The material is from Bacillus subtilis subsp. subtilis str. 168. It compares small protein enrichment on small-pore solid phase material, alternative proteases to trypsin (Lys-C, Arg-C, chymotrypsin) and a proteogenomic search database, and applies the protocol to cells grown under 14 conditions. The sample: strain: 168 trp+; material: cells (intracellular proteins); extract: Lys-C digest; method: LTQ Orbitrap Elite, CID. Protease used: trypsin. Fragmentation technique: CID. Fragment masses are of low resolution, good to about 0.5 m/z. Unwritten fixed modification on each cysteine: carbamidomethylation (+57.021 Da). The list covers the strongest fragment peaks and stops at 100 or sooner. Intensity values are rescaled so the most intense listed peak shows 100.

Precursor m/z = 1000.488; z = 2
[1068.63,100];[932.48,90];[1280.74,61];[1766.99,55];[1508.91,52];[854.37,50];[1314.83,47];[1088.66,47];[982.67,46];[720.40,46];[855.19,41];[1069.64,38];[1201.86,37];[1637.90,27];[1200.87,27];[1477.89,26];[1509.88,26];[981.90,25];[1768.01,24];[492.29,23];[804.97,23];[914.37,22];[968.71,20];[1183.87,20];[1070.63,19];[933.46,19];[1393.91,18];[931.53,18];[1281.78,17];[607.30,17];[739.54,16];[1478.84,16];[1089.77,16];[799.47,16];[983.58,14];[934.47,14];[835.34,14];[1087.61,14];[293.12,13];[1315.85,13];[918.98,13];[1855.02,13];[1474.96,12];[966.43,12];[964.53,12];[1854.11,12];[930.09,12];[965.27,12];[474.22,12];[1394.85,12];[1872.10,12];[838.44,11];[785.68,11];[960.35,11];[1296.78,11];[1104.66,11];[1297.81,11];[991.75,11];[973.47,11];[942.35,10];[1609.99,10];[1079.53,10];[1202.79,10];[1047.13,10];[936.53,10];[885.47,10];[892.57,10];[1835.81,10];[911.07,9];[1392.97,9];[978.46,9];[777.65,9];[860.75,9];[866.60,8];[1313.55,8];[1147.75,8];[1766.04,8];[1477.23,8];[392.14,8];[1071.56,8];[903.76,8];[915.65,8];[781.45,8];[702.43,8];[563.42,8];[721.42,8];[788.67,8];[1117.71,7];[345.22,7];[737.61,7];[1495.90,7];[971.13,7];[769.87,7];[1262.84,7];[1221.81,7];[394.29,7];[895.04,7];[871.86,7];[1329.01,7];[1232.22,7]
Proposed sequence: YEVMYIIRPN[+0.9840]IDEESK (almost certain)
Mods: deamidation on N10; Chemical formula: C89H138N20O30S; Calculated mass: 1998.9608 Da; Intensity explained: 60%; Bond coverage: 14 of 15; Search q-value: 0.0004; Species: Bacillus subtilis
Ion assignments:
b2	293.12
y3-H2O	345.22
y4	492.29
y5	607.30
y6-H2O	702.43
y6	720.40
y6 iso1	721.42
y12^2	739.54
b6-H2O	781.45
b6	799.47
y13^2	804.97
y7	835.34
y14^2	854.37
y8-NH3	915.65
y8	932.48
y8 iso1	933.46
prec-H2O^2	991.75
b8	1068.63
b8 iso1	1069.64
y9	1088.66
y9 iso1	1089.77
b9-H2O	1147.75
y10	1201.86
y10 iso1	1202.79
b10-H2O	1262.84
b10	1280.74
b10 iso1	1281.78
y11-H2O	1296.78
y11	1314.83
y11 iso1	1315.85
b11	1393.91
b11 iso1	1394.85
y12	1477.89
y12 iso1	1478.84
b12	1508.91
b12 iso1	1509.88
b13	1637.90
b14	1766.99
b14 iso1	1768.01
b15	1854.11
b15 iso1	1855.02